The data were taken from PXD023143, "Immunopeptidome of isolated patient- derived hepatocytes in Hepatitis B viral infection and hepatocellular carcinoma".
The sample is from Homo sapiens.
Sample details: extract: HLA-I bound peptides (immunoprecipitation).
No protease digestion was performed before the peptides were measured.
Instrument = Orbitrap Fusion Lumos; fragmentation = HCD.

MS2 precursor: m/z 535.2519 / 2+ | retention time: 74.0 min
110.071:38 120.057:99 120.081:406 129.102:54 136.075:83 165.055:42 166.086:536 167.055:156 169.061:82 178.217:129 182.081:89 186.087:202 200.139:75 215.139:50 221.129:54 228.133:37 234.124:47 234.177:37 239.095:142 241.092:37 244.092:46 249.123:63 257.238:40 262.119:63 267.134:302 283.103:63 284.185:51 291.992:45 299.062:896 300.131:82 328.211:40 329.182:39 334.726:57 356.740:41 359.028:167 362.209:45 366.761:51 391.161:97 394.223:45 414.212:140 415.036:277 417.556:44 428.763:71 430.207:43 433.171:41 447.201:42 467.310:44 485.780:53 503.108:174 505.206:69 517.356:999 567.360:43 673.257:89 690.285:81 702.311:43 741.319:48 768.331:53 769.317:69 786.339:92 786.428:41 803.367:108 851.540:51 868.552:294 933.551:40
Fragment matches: 166.086 y1 +F, 267.134 y2 +T, 186.087 b2 +GQ, 300.131 b3 +N, 447.201 b4 +F, 690.285 b6 +EN, 803.367 b7 +I, 249.123 y2-H2O, 362.209 y3-H2O, 169.061 b2-NH3, 283.103 b3-NH3, 673.257 b6-NH3, 786.339 b7-NH3, 329.182 internal NIT, 391.161 internal NFE, 505.206 internal NFEN, 120.081 immonium F
Top hit: GQNFENITF, 0.99
Modifications: none | Share of listed intensity explained: 31% | Bond coverage: 6 of 8 | Precursor neutral mass: 1068.489 Da | Order not fixed by the main ion series: G1-Q2, E5-N6